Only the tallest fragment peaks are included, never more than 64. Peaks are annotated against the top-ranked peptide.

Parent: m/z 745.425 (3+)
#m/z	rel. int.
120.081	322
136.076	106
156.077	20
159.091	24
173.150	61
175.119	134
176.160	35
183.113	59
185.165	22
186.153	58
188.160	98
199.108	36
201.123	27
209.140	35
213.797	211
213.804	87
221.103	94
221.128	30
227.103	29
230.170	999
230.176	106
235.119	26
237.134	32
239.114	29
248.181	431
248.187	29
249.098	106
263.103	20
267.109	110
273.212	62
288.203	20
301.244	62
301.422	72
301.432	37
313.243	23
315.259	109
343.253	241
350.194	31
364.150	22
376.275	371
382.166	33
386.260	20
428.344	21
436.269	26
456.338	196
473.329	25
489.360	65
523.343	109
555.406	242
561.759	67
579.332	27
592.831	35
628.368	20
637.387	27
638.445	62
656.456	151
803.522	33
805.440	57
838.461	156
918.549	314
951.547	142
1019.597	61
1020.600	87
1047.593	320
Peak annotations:
230.170	whole tag
376.275	y1
120.081	immonium F
1047.593	b7
918.549	b6
555.406	b3
343.253	b1
456.338	b2
838.461	y5
656.456	b4
951.547	y6
267.109	internal-EH
523.343	y2
315.259	a1
249.098	internal-EH-H2O
638.445	b4-H2O
1019.597	a7
183.113	internal-VT-H2O
592.831	b8 2+
209.140	internal-HV-CO
803.522	b5
237.134	internal-HV
239.114	internal-EH-CO
637.387	y3
201.123	internal-VT
364.150	internal-TFD
428.344	a2
263.103	internal-FD
Candidate: (+229.16)-LIVTFDEHVISNNFK(+229.16)
Conf.: firm
Calculated mass: 2233.2512 Da; Matched intensity: 65%; Cleavages seen: 13 of 14; Protein match: Rap1 GTPase-activating protein 1 (Rap1gap, A2ALS5); Protein positions: 180-194; Taxon: Mus musculus; Measured neutral mass: 2233.253 Da; Order not fixed by the main ion series: S11-N12

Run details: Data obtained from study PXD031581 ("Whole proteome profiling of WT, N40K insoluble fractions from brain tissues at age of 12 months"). Sample: Mus musculus. Sample conditions: run type: fraction series; material: hippocampus; time: 12 months of age; extract: RIPA-insoluble fraction (8 M urea, 2% SDS); tmt mix: wild type and N40K transgenic; fraction: 28. Digestion of the proteins employed trypsin. Data were collected with HCD fragmentation on Q Exactive HF.